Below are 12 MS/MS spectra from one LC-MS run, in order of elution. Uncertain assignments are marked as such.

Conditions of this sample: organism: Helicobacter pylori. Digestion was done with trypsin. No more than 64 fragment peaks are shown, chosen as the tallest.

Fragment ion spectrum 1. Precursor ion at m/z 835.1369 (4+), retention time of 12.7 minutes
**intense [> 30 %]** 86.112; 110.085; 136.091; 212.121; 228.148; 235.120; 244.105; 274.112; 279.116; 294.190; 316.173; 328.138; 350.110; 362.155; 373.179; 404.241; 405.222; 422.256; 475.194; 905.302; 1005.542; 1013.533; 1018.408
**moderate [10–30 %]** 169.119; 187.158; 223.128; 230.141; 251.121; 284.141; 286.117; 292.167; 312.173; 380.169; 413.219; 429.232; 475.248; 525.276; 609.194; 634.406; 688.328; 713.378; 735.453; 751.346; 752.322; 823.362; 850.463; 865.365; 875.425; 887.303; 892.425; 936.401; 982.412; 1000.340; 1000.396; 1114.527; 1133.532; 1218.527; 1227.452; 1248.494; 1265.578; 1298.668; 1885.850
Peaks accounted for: y2 (294.190) | y3 (422.256) | y5 (634.406) | y6 (735.453) | y7 (850.463) | y8 (1013.533) | b3 (244.105) | b6 (475.194) | b10 (905.302) | b11 (1018.408) | b13 (1218.527) | y3-NH3 (405.222) | b10-H2O (887.303) | b11-H2O (1000.396) | int SM[Oxidation]D (350.110) | int VTDG (373.179) | int LVTD (429.232)
Proposed sequence: GADGSSM[Oxidation]DPALVTDGESYVATGNIYDTLVQFK, 0.90
Calculated mass: 3336.5344 Da
Neutral mass: 3336.518 Da

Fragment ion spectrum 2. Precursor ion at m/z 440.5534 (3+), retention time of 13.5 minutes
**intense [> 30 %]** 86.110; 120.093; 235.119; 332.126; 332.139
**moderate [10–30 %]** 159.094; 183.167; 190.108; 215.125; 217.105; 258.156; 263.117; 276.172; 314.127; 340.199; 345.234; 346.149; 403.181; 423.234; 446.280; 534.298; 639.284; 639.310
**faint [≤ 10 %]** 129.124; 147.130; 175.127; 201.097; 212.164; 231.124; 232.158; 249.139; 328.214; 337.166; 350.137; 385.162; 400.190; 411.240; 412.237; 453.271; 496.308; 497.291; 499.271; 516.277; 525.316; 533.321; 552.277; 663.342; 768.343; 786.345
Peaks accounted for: y3 (423.234) | y4 (552.277) | y5 (639.310) | y6 (786.345) | b3 (350.137) | b7 (768.343) | y2-H2O (258.156) | y6-NH3²⁺ (385.162) | b3-H2O (332.126) | b4-H2O (403.181) | b6-H2O (663.342) | a2 (235.119)
Proposed sequence: DFSALFSEFEK, 0.90
Calculated mass: 1318.6081 Da
Protein match: Putative peroxiredoxin bcp (bcp, P55979)
Location: 52-62
Neutral mass: 1318.638 Da

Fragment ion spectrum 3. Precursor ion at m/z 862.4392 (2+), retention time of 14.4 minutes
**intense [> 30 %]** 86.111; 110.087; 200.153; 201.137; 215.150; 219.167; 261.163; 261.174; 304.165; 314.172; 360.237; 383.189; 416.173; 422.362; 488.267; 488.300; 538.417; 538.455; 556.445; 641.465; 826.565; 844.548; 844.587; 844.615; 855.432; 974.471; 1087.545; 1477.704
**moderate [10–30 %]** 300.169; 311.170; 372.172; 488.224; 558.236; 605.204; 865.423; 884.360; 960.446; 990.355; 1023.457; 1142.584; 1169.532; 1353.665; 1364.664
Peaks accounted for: y2 (304.165) | y4 (488.267) | y8 (974.471) | y9 (1087.545) | y11 (1364.664) | y12 (1477.704) | b3 (360.237)
Proposed sequence: VFLNYLEELDALER, 0.60; alternatively VFINYLEELDALER, 0.30
The I/L forms fit the peaks equally well.
Neutral mass: 1722.864 Da

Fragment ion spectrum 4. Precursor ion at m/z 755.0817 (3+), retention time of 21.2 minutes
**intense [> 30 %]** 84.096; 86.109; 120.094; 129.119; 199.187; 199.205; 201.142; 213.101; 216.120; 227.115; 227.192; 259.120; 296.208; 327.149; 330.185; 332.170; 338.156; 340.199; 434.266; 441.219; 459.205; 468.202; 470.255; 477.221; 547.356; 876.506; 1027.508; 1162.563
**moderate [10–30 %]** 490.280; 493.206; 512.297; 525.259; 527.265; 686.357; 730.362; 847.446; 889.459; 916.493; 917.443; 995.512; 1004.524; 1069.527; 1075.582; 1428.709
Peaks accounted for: y4 (434.266) | y5 (547.356) | y8 (876.506) | y9 (1004.524) | y10 (1075.582) | b8 (889.459) | y17-NH3²⁺ (917.443) | b3-H2O (296.208) | a2 (199.187)
Proposed sequence: LLSVYSPELVSAQSELLSSLK, 0.90
Calculated mass: 2262.2359 Da
Neutral mass: 2262.223 Da

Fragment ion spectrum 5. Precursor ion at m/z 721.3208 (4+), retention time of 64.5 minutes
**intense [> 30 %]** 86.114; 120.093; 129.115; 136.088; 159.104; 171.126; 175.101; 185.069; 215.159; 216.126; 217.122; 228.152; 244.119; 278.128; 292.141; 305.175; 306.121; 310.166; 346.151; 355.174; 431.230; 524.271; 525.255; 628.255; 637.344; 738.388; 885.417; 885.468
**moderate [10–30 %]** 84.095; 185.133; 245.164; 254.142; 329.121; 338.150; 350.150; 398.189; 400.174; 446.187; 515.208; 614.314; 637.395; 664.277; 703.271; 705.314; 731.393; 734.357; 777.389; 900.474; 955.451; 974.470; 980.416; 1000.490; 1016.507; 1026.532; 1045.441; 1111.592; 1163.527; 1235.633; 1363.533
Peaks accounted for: y4 (524.271) | y5 (637.344) | y6 (738.388) | y7 (885.468) | y8 (1000.490) | y9 (1163.527) | b6-H2O (628.255) | imm R (129.115)
Proposed sequence: DSGWISLC[Carbamidomethyl]TC[Carbamidomethyl]NPQEAYDFTLMAFR, 0.90
Calculated mass: 2881.2510 Da
Neutral mass: 2881.254 Da

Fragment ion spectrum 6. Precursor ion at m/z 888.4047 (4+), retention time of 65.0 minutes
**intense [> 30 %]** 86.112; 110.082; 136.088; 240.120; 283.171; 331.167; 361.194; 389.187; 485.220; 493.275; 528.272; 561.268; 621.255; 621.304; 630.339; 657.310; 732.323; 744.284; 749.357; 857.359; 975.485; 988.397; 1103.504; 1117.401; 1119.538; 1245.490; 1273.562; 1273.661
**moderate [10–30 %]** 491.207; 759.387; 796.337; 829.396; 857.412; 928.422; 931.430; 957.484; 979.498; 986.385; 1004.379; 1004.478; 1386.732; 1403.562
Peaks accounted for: y5 (621.255) | y8 (975.485) | y9 (1103.504) | b6 (744.284) | b7 (857.359) | b8 (988.397) | b9 (1117.401) | b10 (1245.490) | y8-H2O (957.484) | y23-NH3²⁺ (1273.562)
Proposed sequence: DNETFHLMEQLATQGAEANISM[Oxidation]QLIQMEGER, 0.55; alternatively anything else, 0.45
Neutral mass: 3549.590 Da

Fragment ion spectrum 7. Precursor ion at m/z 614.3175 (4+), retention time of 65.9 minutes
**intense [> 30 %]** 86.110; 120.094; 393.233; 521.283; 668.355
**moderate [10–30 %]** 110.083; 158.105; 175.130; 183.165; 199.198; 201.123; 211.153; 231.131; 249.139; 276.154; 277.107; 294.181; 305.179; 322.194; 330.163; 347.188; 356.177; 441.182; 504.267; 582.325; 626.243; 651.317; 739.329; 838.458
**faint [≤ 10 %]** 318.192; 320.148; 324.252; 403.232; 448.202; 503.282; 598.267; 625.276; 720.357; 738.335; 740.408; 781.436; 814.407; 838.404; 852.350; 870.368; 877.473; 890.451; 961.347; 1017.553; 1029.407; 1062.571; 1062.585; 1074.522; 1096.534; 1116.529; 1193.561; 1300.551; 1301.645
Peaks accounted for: y2 (322.194) | y3 (393.233) | y4 (521.283) | y5 (668.355) | y6 (781.436) | y7 (838.458) | y11 (1301.645) | y11²⁺ (651.317) | y4-NH3 (504.267) | b5-H2O (582.325)
Proposed sequence: EFPLILSSEHANMFGIFQAFR, 0.90
Calculated mass: 2453.2202 Da
Neutral mass: 2453.241 Da

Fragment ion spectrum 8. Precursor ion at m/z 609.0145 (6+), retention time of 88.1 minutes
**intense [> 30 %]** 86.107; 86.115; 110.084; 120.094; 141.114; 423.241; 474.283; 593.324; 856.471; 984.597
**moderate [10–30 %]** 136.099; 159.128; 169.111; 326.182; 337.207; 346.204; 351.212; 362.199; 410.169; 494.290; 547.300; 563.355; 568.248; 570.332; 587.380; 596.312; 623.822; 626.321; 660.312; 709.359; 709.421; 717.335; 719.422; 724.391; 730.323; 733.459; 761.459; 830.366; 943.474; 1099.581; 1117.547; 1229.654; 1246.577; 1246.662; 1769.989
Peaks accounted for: y4 (474.283) | y5 (587.380) | y8 (984.597) | y9 (1099.581) | y10 (1246.662) | y10²⁺ (623.822) | y5-NH3 (570.332) | y10-NH3 (1229.654) | b9-H2O (943.474)
Proposed sequence: LLTYNGDLALVGLPPVEVAPALSVFDFIHLGNRK, 0.60; alternatively anything else, 0.40
Neutral mass: 3648.043 Da

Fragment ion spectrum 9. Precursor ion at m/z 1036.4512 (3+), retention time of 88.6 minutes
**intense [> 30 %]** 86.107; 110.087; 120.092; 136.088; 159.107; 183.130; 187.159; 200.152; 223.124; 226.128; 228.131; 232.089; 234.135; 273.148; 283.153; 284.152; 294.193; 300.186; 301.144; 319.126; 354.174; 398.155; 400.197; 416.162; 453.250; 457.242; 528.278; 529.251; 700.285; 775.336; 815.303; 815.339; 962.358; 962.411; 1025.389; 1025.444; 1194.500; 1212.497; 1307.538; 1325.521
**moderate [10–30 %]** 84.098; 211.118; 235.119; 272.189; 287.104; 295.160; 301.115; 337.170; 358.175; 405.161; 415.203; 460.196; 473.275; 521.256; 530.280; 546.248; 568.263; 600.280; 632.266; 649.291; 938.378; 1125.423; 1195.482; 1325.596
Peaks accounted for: y3 (457.242) | y4 (528.278) | y6 (775.336) | y7 (938.378) | y8 (1025.444) | b3 (416.162) | b4 (529.251) | b6 (700.285) | b7 (815.339) | b8 (962.411) | b9 (1125.423) | b10 (1212.497) | b11 (1325.596) | b3-H2O (398.155) | b5-H2O (568.263) | b10-H2O (1194.500) | b10-NH3 (1195.482) | b11-H2O (1307.538) | int GND (287.104) | int WLD (415.203)
Proposed sequence: HYDLGNDFYSIWLDETLSYSC[Carbamidomethyl]AYFK, 0.99
Calculated mass: 3106.3695 Da
Neutral mass: 3106.332 Da

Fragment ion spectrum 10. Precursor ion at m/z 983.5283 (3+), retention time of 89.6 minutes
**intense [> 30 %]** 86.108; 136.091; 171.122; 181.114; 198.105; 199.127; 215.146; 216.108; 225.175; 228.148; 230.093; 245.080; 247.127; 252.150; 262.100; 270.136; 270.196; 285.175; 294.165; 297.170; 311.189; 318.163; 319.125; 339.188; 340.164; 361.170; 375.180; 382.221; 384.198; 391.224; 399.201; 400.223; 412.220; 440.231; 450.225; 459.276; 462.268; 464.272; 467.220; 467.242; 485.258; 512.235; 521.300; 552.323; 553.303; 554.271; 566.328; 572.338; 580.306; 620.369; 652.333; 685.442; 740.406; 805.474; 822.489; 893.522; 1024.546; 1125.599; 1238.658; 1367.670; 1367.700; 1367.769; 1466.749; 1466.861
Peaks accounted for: y4 (459.276) | y5 (572.338) | y6 (685.442) | y7 (822.489) | y8 (893.522) | y9 (1024.546) | y10 (1125.599) | y11 (1238.658) | y12 (1367.769) | y13 (1466.861) | y7-NH3 (805.474) | b6-CH4SO (566.328)
Proposed sequence: GIVVM[Oxidation]NIPTANTIAAVELTMAHLINAVR, 0.90
Calculated mass: 2947.5987 Da
Neutral mass: 2947.563 Da

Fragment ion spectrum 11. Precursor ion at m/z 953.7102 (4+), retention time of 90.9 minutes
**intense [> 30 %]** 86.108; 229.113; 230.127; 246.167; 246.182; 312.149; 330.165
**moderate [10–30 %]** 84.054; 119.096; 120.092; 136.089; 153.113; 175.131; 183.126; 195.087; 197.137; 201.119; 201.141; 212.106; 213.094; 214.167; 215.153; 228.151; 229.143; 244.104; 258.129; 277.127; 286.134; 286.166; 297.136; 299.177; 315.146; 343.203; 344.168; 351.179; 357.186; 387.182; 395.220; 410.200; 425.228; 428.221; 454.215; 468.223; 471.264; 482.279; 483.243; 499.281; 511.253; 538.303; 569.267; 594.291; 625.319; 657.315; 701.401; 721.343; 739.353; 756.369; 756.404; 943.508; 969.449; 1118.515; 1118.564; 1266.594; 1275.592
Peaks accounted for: y2 (246.167) | y6 (701.401) | y8 (943.508) | b3 (343.203) | b4 (471.264) | b6 (657.315) | b7 (756.404) | y2-H2O (228.151) | y3-NH3 (344.168) | b2-H2O (212.106) | b2-NH3 (213.094) | b5-NH3 (569.267) | b7-NH3 (739.353)
Proposed sequence: TQLQDAVPMTLGQEFETYALM[Oxidation]VDRDIEQVLDAR, 0.35; alternatively TQLQDAVPM[Oxidation]TLGQEFETYALMVDRDIEQVLDAR, 0.25; alternatively anything else, 0.40
The site of the modification is ambiguous.
Neutral mass: 3810.812 Da

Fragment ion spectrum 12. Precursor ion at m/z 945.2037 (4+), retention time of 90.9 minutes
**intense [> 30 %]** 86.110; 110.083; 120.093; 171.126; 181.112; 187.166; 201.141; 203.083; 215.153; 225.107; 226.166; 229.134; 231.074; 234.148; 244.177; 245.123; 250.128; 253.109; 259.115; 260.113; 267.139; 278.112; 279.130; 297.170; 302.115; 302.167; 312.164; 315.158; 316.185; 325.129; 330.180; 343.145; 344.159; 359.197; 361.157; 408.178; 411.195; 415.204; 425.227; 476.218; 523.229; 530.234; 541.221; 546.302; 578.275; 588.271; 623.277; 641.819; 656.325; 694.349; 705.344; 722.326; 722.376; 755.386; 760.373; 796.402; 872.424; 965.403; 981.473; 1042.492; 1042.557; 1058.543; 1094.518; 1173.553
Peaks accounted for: y6²⁺ (330.180) | y7 (796.402) | y27³⁺ (981.473) | y32³⁺ (1173.553) | b6-H2O (541.221)
Proposed sequence: SDGTPTYNFVVTIDDALMGITDVIRGDDHLSNTPK, 0.60; alternatively anything else, 0.40
Neutral mass: 3776.786 Da